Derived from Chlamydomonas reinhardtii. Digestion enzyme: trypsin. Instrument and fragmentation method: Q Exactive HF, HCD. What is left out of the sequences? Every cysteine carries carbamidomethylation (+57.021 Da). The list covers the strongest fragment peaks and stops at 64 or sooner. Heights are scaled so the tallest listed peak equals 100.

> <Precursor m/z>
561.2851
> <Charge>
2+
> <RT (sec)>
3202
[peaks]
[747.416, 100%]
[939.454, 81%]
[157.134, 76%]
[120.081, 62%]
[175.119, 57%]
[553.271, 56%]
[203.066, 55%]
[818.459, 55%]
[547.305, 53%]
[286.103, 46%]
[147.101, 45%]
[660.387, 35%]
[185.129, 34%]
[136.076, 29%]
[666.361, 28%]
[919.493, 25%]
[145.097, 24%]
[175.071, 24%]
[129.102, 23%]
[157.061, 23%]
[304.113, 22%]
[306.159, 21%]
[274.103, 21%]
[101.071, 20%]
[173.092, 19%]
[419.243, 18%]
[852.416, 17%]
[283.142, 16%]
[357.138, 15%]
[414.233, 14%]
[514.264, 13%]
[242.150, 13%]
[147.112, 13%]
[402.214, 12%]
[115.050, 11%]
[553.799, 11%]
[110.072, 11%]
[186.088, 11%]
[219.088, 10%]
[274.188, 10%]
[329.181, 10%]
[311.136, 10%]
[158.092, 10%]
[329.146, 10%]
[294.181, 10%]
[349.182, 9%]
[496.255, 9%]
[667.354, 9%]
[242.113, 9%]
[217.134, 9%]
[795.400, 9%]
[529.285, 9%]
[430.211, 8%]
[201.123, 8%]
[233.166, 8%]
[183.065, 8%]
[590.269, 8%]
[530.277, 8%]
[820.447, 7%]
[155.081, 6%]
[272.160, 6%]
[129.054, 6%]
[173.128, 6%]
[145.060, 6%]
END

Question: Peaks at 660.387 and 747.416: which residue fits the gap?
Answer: Delta = 87.029; match: serine (S) (residue mass 87.032).

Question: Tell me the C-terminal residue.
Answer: R, arginine.

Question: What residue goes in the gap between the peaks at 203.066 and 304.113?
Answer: A residue mass of 101.048, that of threonine (T), matches the observed gap of 101.047.

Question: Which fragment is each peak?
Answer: 175.119 (y1), 306.159 (y2), 419.243 (y3), 547.305 (y4), 660.387 (y5), 747.416 (y6), 818.459 (y7), 919.493 (y8), 203.066 (b2), 304.113 (b3), 158.092 (y1-NH3), 402.214 (y3-NH3), 530.277 (y4-NH3), 286.103 (b3-H2O), 357.138 (b4-H2O), 175.071 (a2), 272.160 (int(ASL)), 329.181 (int(SLQ)), 101.071 (Imm-Q)

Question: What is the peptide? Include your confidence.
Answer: SDTASLQLMR, very strong